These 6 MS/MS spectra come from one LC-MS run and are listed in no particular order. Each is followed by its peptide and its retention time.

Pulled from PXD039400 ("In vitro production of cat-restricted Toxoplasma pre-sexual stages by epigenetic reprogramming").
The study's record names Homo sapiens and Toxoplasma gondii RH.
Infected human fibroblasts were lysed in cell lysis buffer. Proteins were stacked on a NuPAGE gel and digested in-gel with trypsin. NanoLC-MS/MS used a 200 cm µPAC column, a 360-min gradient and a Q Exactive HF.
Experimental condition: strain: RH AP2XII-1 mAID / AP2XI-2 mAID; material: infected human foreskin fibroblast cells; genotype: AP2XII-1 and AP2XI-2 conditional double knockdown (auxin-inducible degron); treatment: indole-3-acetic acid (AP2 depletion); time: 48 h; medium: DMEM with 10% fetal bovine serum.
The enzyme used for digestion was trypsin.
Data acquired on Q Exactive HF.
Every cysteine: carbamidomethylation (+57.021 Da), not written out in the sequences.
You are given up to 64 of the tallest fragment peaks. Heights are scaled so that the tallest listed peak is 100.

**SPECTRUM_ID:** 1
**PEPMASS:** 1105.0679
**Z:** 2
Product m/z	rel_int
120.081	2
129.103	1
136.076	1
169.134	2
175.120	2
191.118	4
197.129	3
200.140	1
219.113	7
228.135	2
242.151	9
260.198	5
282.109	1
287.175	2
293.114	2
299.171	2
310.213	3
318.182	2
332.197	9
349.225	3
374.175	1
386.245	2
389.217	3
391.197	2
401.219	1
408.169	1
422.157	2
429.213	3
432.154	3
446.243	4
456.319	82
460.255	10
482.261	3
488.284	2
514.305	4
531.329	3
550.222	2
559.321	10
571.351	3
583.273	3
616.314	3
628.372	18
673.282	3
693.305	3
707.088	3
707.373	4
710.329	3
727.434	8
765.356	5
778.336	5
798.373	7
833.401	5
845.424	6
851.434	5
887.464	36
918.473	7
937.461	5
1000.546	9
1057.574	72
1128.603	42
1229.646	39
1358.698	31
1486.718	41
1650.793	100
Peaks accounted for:
1650.793	y15
456.319	y4
1057.574	y10
1128.603	y11
1229.646	y12
887.464	y8
1358.698	y13
628.372	y6
559.321	b5
460.255	b4
242.151	IQ internal
1000.546	y9
332.197	b3
727.434	y7
219.113	b2
260.198	y2
851.434	b7
191.118	a2
531.329	a5
571.351	y5
389.217	FIQ internal
310.213	PVL internal
432.154	CVGD internal
197.129	PV internal
120.081	F immonium
422.157	YEE internal
488.284	FIQV internal
391.197	QVY internal
293.114	YE internal
228.135	QV internal
169.134	PV-CO internal
200.140	QV-CO internal
136.076	Y immonium
129.103	y1-H2O
Best candidate: AFIQVYEETAGLCVGDPVLK
Estimated confidence: confident, 99%
tR = 230.3 min

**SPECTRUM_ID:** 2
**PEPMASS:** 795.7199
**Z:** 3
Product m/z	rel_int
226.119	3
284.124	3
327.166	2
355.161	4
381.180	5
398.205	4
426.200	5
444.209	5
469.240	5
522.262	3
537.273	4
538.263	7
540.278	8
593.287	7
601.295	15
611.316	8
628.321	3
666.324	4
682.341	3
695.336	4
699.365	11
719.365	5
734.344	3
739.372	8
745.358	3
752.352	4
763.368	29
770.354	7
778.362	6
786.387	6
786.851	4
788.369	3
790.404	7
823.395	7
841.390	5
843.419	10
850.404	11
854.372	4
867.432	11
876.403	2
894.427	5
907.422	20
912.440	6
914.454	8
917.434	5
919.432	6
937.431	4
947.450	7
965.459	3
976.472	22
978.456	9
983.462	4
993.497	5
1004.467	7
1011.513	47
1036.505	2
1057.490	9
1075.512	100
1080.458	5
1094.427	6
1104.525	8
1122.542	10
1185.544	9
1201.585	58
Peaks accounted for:
1075.512	y11
1011.513	y11-CH4SO
763.368	y7
907.422	y9
699.365	y7-CH4SO
850.404	y8
843.419	y9-CH4SO
1185.544	y12-H2O
978.456	y10
1057.490	y11-H2O
914.454	y10-CH4SO
538.263	y11++
593.287	y12-H2O++
770.354	b9
823.395	b10-H2O
912.440	b11
469.240	PAASAA internal
381.180	y3
426.200	b5-H2O
444.209	b5
841.390	b10
894.427	b11-H2O
537.273	y5
752.352	b9-H2O
983.462	b12
355.161	b4-H2O
398.205	PAASA internal
666.324	y6
745.358	y7-H2O
965.459	b12-H2O
284.124	PEG internal
226.119	QP internal
1036.505	b13-H2O
327.166	PAAS internal
Best candidate: AAETAPAASAAAAQQPAGSPEGVM[Oxidation]SK
Estimated confidence: confident, 99%
tR = 49.7 min

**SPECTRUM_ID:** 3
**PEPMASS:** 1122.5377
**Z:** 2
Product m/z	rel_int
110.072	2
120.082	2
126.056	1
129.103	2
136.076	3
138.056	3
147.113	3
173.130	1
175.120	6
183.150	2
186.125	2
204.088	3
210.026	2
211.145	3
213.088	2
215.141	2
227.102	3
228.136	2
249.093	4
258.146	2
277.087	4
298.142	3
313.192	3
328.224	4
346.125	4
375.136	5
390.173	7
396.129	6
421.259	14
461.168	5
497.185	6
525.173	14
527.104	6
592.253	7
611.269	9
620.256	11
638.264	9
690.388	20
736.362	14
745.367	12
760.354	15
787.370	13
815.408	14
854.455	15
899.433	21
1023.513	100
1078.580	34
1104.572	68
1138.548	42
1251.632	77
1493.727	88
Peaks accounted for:
1023.513	y9
1493.727	y13
1251.632	y11
1138.548	y10
690.388	y6
525.173	b4
620.256	b5-H2O
638.264	b5
390.173	M[Oxidation]EL internal
396.129	b3
249.093	b2
277.087	M[Oxidation]E internal
147.113	y1
129.103	y1-H2O
120.082	F immonium
228.136	LN internal
Best candidate: TM[Oxidation]M[Oxidation]ELLNQLDGFESTQNIK
Estimated confidence: confident, 99%
tR = 172.7 min

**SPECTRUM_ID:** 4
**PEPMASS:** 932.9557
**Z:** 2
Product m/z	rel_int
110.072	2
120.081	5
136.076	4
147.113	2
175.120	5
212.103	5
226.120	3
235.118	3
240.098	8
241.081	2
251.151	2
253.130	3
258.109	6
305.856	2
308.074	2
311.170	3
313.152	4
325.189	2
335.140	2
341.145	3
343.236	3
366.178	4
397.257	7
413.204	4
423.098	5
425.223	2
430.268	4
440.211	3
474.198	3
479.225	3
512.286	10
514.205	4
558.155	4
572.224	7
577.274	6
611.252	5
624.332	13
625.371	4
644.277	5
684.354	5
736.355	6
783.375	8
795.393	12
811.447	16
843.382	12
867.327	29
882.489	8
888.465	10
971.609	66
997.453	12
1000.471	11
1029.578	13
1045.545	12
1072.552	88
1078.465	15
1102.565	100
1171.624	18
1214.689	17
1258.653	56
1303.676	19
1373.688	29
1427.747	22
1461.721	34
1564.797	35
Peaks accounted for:
1102.565	y9
1258.653	y11
1373.688	y12
811.447	y6
1045.545	y8
795.393	y14-H2O++
512.286	y4
882.489	y7
240.098	b2-H2O
397.257	y3
258.109	b2
120.081	F immonium
625.371	y5
366.178	IDH internal
136.076	Y immonium
474.198	b4-H2O
110.072	H immonium
147.113	y1
241.081	b2-NH3
Best candidate: EQFSDGVGYAWIDHLK
Estimated confidence: fairly confident, 90%
tR = 184.5 min

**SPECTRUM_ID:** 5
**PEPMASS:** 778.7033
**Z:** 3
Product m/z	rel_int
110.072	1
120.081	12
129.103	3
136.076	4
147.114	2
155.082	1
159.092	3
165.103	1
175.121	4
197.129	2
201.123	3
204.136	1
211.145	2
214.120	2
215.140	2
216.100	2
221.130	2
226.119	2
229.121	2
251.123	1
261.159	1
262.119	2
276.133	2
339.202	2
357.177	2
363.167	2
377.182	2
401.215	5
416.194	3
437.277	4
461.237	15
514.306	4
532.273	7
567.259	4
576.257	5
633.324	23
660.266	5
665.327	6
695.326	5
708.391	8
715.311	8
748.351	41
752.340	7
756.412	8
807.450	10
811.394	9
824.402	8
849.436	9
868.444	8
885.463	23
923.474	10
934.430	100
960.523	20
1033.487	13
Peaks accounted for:
934.430	y8
748.351	y7
633.324	y6
461.237	y4
1033.487	y9
120.081	F immonium
811.394	y14-H2O++
532.273	y5
695.326	b6
159.092	W immonium
129.103	y1-H2O
262.119	NF internal
377.182	b3
215.140	IT internal
276.133	b2
197.129	IT-H2O internal
363.167	TNF internal
147.114	y1
216.100	TN internal
214.120	NV internal
Best candidate: FQTNFGMITFNVWDTAGQEK
Estimated confidence: confident, 99%
tR = 278.6 min

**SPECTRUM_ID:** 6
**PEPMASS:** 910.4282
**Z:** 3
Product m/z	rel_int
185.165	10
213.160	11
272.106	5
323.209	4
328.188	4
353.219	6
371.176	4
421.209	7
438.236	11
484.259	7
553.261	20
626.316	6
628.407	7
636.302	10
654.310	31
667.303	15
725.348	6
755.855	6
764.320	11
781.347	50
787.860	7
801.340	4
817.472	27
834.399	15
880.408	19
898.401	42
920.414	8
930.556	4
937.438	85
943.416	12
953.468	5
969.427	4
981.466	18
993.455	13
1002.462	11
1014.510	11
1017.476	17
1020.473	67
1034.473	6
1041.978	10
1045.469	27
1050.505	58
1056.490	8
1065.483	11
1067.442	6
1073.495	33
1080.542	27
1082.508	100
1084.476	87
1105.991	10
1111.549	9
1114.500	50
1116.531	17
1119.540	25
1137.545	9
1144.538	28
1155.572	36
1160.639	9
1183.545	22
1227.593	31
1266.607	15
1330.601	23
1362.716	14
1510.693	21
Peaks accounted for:
1082.508	y19-CH4SO++
1084.476	y9
937.438	y8
1020.473	y9-CH4SO
1114.500	y19++
781.347	y6
1155.572	b11
654.310	PPKDDT internal
1119.540	y10-CH4SO
1330.601	y11
1183.545	y10
1510.693	y13-CH4SO
553.261	y4
880.408	y7
1266.607	y11-CH4SO
667.303	y5
764.320	y6-NH3
213.160	b2
438.236	y3
185.165	a2
1105.991	y19-NH3++
1137.545	b11-H2O
920.414	y8-NH3
484.259	b5-H2O
787.860	y13++
421.209	y3-NH3
755.855	y13-CH4SO++
1067.442	y9-NH3
323.209	PPK internal
Best candidate: VIMSAPPKDDTPM[Oxidation]FVM[Oxidation]GVNNDQYK
Estimated confidence: confident, 99%
Probable second peptide in the scan: AASDIAMTELPPTHPIR/2 at m/z 910.47, with y7 817.472, y8 930.556, y10 1160.639, y12 1362.716
tR = 93.5 min